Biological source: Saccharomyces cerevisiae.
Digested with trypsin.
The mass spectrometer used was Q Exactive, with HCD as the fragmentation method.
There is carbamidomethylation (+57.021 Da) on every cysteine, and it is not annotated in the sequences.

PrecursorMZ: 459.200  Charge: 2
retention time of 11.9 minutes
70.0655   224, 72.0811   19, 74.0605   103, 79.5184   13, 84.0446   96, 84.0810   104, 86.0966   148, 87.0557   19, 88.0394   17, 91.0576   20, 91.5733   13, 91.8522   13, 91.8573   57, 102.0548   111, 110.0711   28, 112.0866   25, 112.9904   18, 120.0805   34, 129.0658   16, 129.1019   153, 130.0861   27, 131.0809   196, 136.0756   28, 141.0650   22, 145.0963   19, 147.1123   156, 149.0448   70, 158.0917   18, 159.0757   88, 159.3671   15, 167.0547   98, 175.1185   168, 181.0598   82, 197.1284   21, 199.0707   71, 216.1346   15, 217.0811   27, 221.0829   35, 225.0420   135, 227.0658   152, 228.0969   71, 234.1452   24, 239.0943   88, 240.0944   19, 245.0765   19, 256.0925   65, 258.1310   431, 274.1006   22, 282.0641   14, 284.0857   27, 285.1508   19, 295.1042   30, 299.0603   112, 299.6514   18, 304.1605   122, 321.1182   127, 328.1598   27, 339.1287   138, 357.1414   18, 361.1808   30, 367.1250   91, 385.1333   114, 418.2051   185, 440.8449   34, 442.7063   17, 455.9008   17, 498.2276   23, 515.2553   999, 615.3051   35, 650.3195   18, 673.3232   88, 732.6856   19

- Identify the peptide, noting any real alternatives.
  {"EDGTPGGER": "confident, 99%"}

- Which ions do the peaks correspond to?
  70.0655 [imm(P)] | 74.0605 [imm(T)] | 84.0446 [imm(E-H2O)] | 88.0394 [imm(D)] | 102.0548 [a1] | 112.0866 [imm(R-NH3)] | 131.0809 [int GT-CO] | 141.0650 [int GT-H2O] | 158.0917 [y1-NH3] | 159.0757 [int GT] | 175.1185 [y1] | 217.0811 [a2] | 227.0658 [b2-H2O] | 245.0765 [b2] | 258.1310 [y5^2] | 274.1006 [a3] | 284.0857 [b3-H2O] | 299.6514 [y6-H2O^2] | 304.1605 [y2] | 328.1598 [y7-H2O^2] | 361.1808 [y3] | 385.1333 [b4-H2O] | 418.2051 [y4] | 498.2276 [y5-NH3] | 515.2553 [y5] | 673.3232 [y7]

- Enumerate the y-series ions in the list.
  y1, y2, y3, y4, y5 and y7.